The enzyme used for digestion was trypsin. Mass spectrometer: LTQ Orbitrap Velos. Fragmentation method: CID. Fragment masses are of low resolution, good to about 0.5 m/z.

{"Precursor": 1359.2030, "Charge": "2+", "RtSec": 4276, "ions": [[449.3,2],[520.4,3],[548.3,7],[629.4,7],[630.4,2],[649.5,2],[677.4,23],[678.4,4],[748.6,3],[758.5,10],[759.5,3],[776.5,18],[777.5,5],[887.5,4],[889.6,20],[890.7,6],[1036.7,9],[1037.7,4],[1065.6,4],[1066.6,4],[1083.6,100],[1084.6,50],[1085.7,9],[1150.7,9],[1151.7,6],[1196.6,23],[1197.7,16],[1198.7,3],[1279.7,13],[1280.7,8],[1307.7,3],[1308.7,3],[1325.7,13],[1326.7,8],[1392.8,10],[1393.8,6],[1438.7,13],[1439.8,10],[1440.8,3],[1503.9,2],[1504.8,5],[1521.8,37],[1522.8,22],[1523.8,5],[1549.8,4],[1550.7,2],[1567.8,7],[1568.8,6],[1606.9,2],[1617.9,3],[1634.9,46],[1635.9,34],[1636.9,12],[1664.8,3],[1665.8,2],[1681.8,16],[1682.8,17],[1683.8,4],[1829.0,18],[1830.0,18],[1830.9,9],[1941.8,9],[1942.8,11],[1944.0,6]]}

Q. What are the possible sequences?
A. [iTRAQ8plex]-SGVEVLFNELEIPVEEYSFGR 99%

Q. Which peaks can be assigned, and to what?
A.
b2 449.3
a3 520.4
b3 548.3
y5 629.4
y5 isotope 630.4
a4 649.5
b4 677.4
b4 isotope 678.4
b5-18 or y6 758.5
b5 776.5
b5 isotope 777.5
y7 887.5
b6 889.6
b6 isotope 890.7
b7 1036.7
b7 isotope 1037.7
y9-18 1065.6
y9 1083.6
y9 isotope 1084.6
b8 1150.7
b8 isotope 1151.7
y10 1196.6
y10 isotope 1197.7
b9 1279.7
b9 isotope 1280.7
y11-18 1307.7
y11-17 1308.7
y11 1325.7
y11 isotope 1326.7
b10 1392.8
b10 isotope 1393.8
y12 1438.7
y12 isotope 1439.8
b11-18 1503.9
b11-17 1504.8
b11 1521.8
b11 isotope 1522.8
y13-18 1549.8
y13 1567.8
y13 isotope 1568.8
a12 1606.9
b12-17 1617.9
b12 1634.9
b12 isotope 1635.9
y14-17 1664.8
y14-17 isotope 1665.8
y14 1681.8
y14 isotope 1682.8
y15 1829.0
y15 isotope 1830.0

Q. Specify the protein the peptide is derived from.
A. Unconventional myosin-Ib (Myo1b, Q05096, Rattus norvegicus), residues 662 to 682.